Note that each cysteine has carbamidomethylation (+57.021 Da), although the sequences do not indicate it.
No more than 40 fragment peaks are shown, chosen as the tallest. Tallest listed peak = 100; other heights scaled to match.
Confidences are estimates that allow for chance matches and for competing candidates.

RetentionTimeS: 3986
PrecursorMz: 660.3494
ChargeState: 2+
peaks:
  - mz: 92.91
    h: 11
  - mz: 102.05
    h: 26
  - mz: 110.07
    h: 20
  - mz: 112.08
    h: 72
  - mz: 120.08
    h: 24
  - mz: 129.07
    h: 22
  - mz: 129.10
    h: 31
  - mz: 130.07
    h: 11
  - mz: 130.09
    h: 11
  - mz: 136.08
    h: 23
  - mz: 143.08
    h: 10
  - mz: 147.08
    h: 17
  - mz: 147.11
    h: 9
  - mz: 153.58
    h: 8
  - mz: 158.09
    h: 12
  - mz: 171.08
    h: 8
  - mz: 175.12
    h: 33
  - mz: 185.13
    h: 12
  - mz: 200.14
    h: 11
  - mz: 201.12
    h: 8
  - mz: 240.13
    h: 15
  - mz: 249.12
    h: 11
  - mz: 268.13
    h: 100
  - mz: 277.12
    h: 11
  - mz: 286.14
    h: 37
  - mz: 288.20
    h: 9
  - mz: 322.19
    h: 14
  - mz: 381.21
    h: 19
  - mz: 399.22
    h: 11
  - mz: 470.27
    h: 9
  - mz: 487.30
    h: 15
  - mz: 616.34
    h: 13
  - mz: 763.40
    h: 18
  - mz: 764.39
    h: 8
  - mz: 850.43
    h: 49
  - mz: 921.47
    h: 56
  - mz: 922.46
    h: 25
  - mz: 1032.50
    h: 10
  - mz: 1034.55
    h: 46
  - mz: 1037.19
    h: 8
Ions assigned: 102.05 (a(1)+), 120.08 (immonium F), 158.09 (y(1)-NH3+), 175.12 (y(1)+), 185.13 (int LA), 249.12 (int FE-CO), 268.13 (b(2)-H2O+), 277.12 (int FE), 286.14 (b(2)+), 288.20 (y(2)+), 381.21 (b(3)-H2O+), 399.22 (b(3)+), 470.27 (y(4)-NH3+), 487.30 (y(4)+), 616.34 (y(5)+), 763.40 (y(6)+), 850.43 (y(7)+), 921.47 (y(8)+), 1034.55 (y(9)+)
Top candidate: EK[+27.9949]LASFEQALR
How sure: 0.80
Competing matches: [+27.9949]-EKLASFEQALR (0.10)
From protein: Pyruvoyl-dependent arginine decarboxylase AaxB (pdaD, A0A0K2GIA2)

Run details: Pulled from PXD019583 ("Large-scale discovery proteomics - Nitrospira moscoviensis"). The sample analysed here came from Nitrospira moscoviensis. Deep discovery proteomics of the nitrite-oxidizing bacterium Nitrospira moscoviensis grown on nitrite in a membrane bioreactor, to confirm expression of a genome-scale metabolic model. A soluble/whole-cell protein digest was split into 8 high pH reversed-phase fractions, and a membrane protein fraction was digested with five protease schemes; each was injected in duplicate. Experimental condition: run type: fraction series; strain: M-1; genome: NZ_CP011801.1; material: cells; medium: NOB mineral salts medium with nitrite; setting: membrane bioreactor, steady state; extract: soluble protein fraction, high pH reversed-phase fractionated; fraction: high pH fraction 4. Digestion enzyme: trypsin. Measurements were performed with Q Exactive as the instrument.